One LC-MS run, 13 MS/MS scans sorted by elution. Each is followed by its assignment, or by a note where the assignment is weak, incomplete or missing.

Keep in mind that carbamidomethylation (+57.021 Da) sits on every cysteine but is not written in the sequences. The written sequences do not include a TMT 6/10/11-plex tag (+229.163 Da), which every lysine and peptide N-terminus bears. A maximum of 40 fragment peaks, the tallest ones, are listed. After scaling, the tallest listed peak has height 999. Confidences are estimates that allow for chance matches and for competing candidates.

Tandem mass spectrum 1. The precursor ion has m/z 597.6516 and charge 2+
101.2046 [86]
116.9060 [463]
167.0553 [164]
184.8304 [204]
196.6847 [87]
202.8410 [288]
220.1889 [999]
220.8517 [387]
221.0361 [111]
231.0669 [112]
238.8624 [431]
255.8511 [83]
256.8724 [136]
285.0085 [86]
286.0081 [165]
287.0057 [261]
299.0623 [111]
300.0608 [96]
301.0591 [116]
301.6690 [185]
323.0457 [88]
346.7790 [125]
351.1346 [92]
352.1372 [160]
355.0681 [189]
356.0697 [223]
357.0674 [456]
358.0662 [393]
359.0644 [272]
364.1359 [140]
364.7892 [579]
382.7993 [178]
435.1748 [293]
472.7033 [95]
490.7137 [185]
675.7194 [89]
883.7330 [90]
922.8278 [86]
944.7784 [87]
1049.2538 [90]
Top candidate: no reliable match

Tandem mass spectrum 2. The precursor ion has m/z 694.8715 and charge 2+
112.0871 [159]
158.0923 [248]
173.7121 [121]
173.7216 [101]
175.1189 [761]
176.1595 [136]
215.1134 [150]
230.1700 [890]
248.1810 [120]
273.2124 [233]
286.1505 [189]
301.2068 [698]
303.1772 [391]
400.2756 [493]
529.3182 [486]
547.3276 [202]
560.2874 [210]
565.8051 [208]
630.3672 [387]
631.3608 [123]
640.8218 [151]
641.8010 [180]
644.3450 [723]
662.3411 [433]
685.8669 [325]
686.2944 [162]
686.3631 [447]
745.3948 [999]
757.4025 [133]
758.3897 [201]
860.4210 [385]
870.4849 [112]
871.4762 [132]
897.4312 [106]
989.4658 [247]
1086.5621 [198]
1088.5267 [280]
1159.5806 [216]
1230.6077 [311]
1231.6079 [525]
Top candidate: AVECLHAFGR [0.45]; alternatively AVECLHFAGR [0.10]
The order of two neighbouring residues is in doubt.
Interpreted peaks (best match):
112.0871 R-NH3 immonium
158.0923 y1-NH3
175.1189 y1
215.1134 y2-NH3
230.1700 whole tag
273.2124 a1
301.2068 b1
400.2756 b2
529.3182 b3
685.8669 parent-H2O++
686.3631 parent-NH3++
860.4210 y7
989.4658 y8
1088.5267 y9

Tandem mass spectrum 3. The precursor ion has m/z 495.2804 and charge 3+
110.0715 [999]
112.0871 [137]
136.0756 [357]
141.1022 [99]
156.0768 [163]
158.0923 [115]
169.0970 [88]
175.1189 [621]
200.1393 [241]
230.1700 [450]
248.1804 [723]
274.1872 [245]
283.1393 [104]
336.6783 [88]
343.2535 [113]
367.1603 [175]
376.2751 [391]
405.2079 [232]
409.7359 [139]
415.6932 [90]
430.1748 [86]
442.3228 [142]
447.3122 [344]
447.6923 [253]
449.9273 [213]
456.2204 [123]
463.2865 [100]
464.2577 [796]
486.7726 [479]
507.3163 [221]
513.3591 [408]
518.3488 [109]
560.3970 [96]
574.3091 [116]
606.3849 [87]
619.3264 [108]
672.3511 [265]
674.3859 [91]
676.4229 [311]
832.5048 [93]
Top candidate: unknown

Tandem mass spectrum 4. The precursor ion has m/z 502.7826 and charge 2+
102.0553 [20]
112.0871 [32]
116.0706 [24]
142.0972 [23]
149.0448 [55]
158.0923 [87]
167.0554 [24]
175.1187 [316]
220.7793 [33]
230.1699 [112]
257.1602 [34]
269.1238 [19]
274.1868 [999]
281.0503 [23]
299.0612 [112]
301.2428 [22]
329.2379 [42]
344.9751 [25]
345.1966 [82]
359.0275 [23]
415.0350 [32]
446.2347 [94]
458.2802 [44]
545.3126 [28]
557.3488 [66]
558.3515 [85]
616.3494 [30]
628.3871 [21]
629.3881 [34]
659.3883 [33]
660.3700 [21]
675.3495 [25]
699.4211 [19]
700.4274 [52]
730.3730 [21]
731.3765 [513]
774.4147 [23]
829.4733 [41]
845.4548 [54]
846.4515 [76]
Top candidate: DLSADVR [0.85]
Interpreted peaks:
112.0871 R-NH3 immonium
158.0923 y1-NH3
175.1187 y1
230.1699 whole tag
257.1602 y2-NH3
274.1868 y2
345.1966 b1
458.2802 b2
545.3126 b3
616.3494 b4
660.3700 y6
731.3765 b5
Probable co-eluting peptide: VIDAAER [z=2] - y4 446.2347, b3 557.3488, b4 628.3871, b5 699.4211

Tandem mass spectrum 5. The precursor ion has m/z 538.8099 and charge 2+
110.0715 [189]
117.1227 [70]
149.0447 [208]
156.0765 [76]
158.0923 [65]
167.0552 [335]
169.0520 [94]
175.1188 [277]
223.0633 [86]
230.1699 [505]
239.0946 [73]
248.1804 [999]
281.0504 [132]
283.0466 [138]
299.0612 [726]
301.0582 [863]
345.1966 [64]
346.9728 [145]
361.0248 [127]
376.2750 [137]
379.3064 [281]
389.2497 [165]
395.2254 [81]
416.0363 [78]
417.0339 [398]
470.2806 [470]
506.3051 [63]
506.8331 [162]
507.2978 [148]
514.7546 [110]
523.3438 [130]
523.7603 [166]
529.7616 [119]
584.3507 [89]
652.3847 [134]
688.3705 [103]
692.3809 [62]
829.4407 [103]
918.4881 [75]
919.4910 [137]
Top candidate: no reliable match

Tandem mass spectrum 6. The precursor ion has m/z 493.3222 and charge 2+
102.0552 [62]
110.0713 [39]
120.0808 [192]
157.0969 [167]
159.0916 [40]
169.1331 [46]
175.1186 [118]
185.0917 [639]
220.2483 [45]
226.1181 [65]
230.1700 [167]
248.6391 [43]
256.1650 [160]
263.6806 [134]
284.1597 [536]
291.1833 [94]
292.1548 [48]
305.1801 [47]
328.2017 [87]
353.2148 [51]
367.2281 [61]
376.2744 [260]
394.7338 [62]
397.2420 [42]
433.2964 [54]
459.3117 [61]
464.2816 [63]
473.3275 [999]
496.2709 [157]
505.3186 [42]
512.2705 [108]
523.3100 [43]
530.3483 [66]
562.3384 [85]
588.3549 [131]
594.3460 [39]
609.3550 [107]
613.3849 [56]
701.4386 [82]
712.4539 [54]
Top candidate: NGVIVVR [0.55]
Interpreted peaks:
175.1186 y1
230.1700 whole tag
613.3849 b4
712.4539 b5

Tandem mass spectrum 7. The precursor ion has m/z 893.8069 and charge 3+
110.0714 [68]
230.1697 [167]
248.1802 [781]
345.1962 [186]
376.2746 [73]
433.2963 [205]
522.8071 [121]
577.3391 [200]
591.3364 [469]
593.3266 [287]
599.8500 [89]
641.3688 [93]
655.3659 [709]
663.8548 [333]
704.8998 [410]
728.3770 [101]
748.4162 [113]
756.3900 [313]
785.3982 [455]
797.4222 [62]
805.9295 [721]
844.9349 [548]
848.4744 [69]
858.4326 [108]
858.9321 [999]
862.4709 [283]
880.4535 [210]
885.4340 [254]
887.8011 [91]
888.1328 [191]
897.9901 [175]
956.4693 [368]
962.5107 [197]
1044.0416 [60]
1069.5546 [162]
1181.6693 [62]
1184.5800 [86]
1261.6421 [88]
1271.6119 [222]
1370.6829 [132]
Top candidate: YYVLEM(ox)FPYPSGRIHIGHVR [0.45]
Interpreted peaks:
110.0714 H immonium
230.1697 whole tag
522.8071 y9++
655.3659 b3
887.8011 parent-H2O+++
888.1328 parent-NH3+++
956.4693 y16++

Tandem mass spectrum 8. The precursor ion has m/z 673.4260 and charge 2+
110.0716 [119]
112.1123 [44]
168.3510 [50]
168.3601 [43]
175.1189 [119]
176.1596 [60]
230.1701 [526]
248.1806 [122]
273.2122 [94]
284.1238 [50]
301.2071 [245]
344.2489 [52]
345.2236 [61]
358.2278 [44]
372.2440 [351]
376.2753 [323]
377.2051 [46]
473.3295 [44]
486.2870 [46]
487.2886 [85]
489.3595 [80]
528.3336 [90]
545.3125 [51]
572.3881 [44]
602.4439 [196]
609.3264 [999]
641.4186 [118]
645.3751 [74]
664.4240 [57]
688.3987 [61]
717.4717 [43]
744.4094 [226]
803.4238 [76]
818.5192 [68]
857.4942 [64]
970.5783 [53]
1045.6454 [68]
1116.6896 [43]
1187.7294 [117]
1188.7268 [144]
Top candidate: QIADSLLK [0.55]
Interpreted peaks:
230.1701 whole tag
358.2278 b1
376.2753 y1
489.3595 y2
602.4439 y3
664.4240 parent-H2O++
744.4094 b5
857.4942 b6
970.5783 b7

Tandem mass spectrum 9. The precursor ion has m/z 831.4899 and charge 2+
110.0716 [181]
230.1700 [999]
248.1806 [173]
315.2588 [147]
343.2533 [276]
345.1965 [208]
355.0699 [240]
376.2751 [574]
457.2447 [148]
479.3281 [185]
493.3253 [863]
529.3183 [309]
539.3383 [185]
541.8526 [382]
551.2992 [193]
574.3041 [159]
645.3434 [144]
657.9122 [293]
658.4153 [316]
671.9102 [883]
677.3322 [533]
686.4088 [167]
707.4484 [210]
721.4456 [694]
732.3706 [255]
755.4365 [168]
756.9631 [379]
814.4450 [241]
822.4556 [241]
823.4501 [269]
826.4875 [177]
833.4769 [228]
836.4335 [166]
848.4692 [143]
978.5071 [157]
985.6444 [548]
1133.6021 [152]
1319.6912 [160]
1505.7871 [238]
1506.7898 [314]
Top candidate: unknown
Part of the spectrum fits: DTQASVFFYK [z=2] - y1 376.2751, y2 539.3383, b3 574.3041, b4 645.3434, y3 686.4088, b5 732.3706, y4 833.4769, b7 978.5071

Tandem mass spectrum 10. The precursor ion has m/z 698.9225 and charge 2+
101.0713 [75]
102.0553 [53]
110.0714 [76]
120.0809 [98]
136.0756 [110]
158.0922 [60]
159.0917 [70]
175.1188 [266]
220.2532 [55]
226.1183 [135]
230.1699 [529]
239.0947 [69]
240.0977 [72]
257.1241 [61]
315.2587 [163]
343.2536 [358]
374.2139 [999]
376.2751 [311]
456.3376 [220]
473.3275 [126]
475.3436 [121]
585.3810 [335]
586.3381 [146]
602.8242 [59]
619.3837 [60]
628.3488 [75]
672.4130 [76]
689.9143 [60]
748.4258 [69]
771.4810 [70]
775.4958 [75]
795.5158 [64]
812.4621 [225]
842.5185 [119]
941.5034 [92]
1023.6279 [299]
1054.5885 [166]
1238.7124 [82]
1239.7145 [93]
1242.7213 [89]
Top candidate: ILHHPPVAGAR [0.35]
Interpreted peaks:
110.0714 H immonium
158.0922 y1-NH3
175.1188 y1
230.1699 whole tag
315.2587 a1
343.2536 b1
374.2139 y4
456.3376 b2
689.9143 parent-H2O++
941.5034 y9
1023.6279 b7
1054.5885 y10

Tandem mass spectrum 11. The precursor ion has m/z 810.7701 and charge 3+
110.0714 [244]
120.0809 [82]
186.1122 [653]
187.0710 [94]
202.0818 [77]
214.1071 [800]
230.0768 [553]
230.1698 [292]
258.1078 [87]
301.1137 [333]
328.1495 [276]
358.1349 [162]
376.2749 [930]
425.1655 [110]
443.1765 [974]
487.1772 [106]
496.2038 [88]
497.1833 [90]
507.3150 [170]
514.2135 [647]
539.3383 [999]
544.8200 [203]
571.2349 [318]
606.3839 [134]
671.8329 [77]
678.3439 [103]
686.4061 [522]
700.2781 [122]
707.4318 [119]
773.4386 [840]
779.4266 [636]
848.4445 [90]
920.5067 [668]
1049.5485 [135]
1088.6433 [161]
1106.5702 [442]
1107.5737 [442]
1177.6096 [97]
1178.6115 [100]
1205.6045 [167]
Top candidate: no reliable match

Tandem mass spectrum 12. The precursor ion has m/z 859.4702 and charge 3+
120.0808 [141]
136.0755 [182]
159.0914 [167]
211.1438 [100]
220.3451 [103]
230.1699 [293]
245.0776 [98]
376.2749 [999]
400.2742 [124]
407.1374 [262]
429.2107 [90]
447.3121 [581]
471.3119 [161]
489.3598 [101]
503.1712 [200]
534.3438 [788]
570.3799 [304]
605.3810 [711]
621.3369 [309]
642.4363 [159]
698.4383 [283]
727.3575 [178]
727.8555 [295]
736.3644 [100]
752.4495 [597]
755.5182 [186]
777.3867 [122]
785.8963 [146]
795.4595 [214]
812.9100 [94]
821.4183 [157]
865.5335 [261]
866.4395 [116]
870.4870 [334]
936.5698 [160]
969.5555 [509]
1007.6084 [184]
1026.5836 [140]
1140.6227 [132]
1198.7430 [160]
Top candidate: no confident match

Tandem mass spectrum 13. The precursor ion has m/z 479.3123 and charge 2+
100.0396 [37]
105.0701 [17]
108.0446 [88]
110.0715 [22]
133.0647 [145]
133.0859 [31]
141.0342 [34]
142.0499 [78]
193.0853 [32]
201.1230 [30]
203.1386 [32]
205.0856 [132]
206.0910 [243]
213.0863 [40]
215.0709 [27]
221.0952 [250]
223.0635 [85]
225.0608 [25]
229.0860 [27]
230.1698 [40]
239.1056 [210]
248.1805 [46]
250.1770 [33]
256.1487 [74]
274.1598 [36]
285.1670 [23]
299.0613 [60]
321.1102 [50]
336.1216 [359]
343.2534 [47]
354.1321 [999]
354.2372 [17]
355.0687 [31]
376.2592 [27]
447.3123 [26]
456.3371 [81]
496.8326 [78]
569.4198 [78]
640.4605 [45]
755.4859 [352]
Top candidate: LILADIA [0.75]
Interpreted peaks:
203.1386 y2
230.1698 whole tag
343.2534 b1
456.3371 b2
569.4198 b3
640.4605 b4
755.4859 b5

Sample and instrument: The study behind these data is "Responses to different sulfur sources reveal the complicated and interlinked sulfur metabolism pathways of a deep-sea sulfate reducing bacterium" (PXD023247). The sample was obtained from Oceanidesulfovibrio marinus. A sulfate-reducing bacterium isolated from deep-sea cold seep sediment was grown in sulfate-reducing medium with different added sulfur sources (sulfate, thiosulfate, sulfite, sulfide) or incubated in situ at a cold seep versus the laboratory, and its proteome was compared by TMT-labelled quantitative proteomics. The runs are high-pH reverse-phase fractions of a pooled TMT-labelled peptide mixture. Conditions of this sample: run type: fraction series; strain: CS1; material: cells. Peptides were produced with trypsin as the protease. The spectra come from Q Exactive Plus, and fragmentation was by HCD.